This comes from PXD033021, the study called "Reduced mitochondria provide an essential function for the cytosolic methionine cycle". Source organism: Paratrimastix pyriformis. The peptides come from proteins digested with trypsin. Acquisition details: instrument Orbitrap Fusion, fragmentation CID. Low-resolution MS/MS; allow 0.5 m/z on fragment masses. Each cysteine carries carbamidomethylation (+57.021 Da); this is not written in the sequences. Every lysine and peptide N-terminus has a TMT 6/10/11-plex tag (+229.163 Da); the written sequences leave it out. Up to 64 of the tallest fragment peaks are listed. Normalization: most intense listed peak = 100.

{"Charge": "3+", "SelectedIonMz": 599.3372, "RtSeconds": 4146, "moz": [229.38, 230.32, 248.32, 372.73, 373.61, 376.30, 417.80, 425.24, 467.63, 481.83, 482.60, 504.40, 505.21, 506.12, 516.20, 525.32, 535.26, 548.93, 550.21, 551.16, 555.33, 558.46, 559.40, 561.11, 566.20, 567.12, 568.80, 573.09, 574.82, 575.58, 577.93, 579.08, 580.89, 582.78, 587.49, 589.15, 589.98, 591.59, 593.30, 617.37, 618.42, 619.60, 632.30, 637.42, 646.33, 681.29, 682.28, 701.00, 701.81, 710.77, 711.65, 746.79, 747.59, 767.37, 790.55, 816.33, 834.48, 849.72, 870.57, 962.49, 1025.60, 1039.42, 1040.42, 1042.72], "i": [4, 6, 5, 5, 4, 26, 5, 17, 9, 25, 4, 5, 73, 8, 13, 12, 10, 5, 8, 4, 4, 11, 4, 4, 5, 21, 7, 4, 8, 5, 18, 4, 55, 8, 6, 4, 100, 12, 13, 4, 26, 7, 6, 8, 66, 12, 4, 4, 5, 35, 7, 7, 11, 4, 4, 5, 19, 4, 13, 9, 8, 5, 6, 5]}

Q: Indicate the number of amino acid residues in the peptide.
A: 12 residues long.

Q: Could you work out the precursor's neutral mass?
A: 1794.990 Da, which is the difference m/z − 1.00728 multiplied by 3.

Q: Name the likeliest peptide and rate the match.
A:
- HQGEPALSEIEK (confidence 0.99)

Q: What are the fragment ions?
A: y1 376.30, y2 505.21, y3 618.42, y4 747.59, y5 834.48, y5²⁺ 417.80, y8²⁺ 558.46, b4 681.29, b6²⁺ 425.24, b7 962.49, b7²⁺ 481.83, b8²⁺ 525.32, b9²⁺ 589.98, b10²⁺ 646.33, b11²⁺ 710.77, b3-NH3 535.26, b8-H2O²⁺ 516.20, b9-H2O²⁺ 580.89, precursor-H2O³⁺ 593.30, y2 isotope 506.12, y3 isotope 619.60, b4 isotope 682.28

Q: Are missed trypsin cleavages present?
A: Missed cleavages: none.

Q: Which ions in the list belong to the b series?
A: b4, b6, b7, b8, b9, b10 and b11.

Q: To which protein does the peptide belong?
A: Microtubule-associated protein RP/EB family member 1C (PAPYR_1325, A0ABQ8USN1), residues 306 to 317.

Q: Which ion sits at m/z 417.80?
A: At m/z 417.80 the ion is y5²⁺, which denotes the last 5 residues (SEIEK), charge 2+.